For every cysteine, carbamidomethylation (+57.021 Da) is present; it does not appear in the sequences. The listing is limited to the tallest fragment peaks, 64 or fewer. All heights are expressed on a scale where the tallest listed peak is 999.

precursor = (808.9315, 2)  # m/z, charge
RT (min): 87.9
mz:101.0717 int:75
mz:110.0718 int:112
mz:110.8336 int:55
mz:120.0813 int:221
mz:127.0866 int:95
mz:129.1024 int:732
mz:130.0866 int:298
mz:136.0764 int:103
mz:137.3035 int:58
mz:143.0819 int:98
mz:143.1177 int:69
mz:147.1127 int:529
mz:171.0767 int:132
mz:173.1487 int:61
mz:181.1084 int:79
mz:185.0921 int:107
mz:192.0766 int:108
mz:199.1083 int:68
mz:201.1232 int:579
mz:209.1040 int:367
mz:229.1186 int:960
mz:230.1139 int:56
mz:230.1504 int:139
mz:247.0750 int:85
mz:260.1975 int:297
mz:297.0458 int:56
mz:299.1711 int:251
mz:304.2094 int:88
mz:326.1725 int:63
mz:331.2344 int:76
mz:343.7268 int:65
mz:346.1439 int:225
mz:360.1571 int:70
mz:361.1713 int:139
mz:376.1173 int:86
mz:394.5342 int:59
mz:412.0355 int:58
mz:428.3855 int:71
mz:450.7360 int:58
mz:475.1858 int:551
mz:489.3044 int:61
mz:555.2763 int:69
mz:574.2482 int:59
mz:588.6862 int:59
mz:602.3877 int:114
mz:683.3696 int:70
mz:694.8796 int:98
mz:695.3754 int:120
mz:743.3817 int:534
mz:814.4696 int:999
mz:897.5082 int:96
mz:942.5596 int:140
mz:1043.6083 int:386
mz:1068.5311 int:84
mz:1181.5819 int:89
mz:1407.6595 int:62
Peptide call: VEMDVTKPDLSAALK
Confidence: 99%
Theoretical neutral mass: 1615.8491 Da
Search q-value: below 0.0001
Organism: Homo sapiens
Observed mass: 1615.848 Da
Residues the ladder does not order: V1-E2, P8-D9, S11-A12
Assignments: 814.4696 is y8 | 229.1186 is b2 | 129.1024 is y1-H2O | 201.1232 is a2 | 475.1858 is b4 | 147.1127 is y1 | 1043.6083 is y10 | 130.0866 is y1-NH3 | 260.1975 is y2 | 346.1439 is MDV internal | 942.5596 is y9 | 230.1504 is TK internal | 695.3754 is y13^2 M+1 | 602.3877 is y6 | 143.0819 is AA internal | 694.8796 is y13^2 | 376.1173 is EMD internal | 247.0750 is MD internal | 331.2344 is y3 | 360.1571 is b3 | 555.2763 is PDLSAA internal | 326.1725 is PDL internal | 489.3044 is y5 | 574.2482 is b5 | 230.1139 is SAA internal

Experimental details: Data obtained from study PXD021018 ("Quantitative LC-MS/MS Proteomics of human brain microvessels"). This one is from Homo sapiens. Sample details: material: brain microvessels; extract: tryptic peptides (FASP). Protease used: trypsin. Note that the data were acquired on Q Exactive HF with HCD fragmentation.